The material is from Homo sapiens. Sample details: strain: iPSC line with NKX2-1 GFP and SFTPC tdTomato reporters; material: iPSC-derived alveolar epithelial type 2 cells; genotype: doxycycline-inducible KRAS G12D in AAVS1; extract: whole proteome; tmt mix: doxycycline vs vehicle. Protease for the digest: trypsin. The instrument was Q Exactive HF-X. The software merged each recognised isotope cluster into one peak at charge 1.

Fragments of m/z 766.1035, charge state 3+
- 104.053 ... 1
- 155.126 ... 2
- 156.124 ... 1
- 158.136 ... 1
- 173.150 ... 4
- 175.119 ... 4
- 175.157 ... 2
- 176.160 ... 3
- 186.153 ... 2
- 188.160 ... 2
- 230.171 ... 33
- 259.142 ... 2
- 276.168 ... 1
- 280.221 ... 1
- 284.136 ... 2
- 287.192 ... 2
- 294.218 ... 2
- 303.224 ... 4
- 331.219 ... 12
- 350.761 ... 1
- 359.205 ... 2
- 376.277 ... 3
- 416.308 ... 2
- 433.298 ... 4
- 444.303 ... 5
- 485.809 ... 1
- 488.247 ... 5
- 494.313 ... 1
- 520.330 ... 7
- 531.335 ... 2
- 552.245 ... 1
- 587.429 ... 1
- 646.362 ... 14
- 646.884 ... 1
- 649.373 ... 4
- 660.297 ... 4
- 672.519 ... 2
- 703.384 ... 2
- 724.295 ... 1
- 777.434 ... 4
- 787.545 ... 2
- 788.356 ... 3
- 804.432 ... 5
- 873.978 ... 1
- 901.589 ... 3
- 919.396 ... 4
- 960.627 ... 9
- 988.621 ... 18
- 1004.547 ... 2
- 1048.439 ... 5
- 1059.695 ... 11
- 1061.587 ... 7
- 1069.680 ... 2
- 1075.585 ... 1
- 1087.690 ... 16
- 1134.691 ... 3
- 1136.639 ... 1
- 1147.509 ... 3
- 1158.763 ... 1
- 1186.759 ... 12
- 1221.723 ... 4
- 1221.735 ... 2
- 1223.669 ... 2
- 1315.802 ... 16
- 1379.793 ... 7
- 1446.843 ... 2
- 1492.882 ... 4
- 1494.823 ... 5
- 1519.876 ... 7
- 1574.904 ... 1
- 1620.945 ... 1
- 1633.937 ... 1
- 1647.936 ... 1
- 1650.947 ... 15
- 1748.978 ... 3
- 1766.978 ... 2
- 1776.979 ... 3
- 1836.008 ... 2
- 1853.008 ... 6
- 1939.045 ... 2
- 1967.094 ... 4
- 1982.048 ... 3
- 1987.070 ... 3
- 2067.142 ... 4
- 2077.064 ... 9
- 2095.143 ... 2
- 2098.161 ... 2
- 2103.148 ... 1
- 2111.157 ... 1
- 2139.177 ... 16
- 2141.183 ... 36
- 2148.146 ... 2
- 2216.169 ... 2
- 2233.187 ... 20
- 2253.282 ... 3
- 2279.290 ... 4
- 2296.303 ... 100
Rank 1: (+229.16)-TISDGTISASK(+229.16)QESGK(+229.16) (prob. 99%)
Elemental formula: C89[13C]12H173N22[15N]3O34; Calculated monoisotopic mass: 2295.2890 Da; Explained intensity: 47%; Backbone bonds with an ion: 15 of 15; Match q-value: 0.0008; Protein: Formin-binding protein 1-like (FNBP1L, Q5T0N5); Organism: Homo sapiens; Neutral mass: 2295.289 Da
Fragment assignments: 230.171 -> cleaved tag | 303.224 -> a1 | 331.219 -> b1 | 376.277 -> y1 | 416.308 -> a2 | 433.298 -> y2 | 444.303 -> b2 | 520.330 -> y3 | 531.335 -> b3 | 646.362 -> b4 | 646.884 -> y8++ | 649.373 -> y4 | 703.384 -> b5 | 777.434 -> y5 | 804.432 -> b6 | 1004.547 -> b8 | 1075.585 -> b9 | 1134.691 -> y6 | 1221.723 -> y7 | 1379.793 -> y9 | 1492.882 -> y10 | 1519.876 -> b11 | 1647.936 -> b12 | 1650.947 -> y12 | 1748.978 -> a13 | 1776.979 -> b13 | 1853.008 -> y14 | 2296.303 -> precursor